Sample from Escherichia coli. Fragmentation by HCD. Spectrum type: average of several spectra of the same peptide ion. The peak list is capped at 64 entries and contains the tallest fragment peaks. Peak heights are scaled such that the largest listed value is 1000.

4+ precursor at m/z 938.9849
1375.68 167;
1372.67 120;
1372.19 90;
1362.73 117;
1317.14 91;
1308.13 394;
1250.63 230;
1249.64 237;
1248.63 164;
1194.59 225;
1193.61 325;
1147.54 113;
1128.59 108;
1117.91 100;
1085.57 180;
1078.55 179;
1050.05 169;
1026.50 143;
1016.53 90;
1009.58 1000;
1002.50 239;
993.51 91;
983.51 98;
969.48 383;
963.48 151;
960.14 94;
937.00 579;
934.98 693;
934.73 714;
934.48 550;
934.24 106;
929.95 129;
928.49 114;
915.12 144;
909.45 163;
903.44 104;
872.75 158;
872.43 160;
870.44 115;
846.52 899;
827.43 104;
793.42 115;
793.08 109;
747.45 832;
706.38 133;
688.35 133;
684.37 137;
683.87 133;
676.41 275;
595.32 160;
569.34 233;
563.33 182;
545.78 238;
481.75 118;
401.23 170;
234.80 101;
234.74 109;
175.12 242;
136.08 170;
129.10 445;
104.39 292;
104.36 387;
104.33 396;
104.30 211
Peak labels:
175.12  y(1) +R
563.33  y(4) +QFL
676.41  y(5) +L
747.45  y(6) +A
846.52  y(7) +V
1009.58  y(8) +Y
684.37  y(11) 2+ +N[Deamidated]DK
793.42  y(20) 3+
1016.53  y(26) 3+
401.23  b(3) +MLR
706.38  b(6) +PAH
481.75  b(8) 2+ +QQ
545.78  b(9) 2+ +Q
595.32  b(10) 2+ +V
1375.68  b(12) +AD
688.35  b(12) 2+
937.00  b(16) 2+
1050.05  b(18) 2+ +PE
1085.57  b(19) 2+ +A
1193.61  b(21) 2+ +SE
872.75  b(23) 3+ +N[Deamidated]D
1372.67  b(24) 2+ +K
1026.50  b(27) 3+ +YVA
928.49  b(16)-NH3 2+
934.48  parent-H2O 4+
934.73  parent-NH3 4+
136.08  immonium Y
934.98  parent-NH3 4+ iso1
Leading candidate: MLRPAHQQQVADILRDPEASEN[Deamidated]DKYVALQFLR, probability 99%
Mods: deamidation on N22; Formula: C164H262N48O51S; Intensity explained: 57%; Cleavages seen: 17 of 31; Protein match: Fumarate hydratase class I, aerobic (fumA, P0AC33); Location: 61-92; Species: Escherichia coli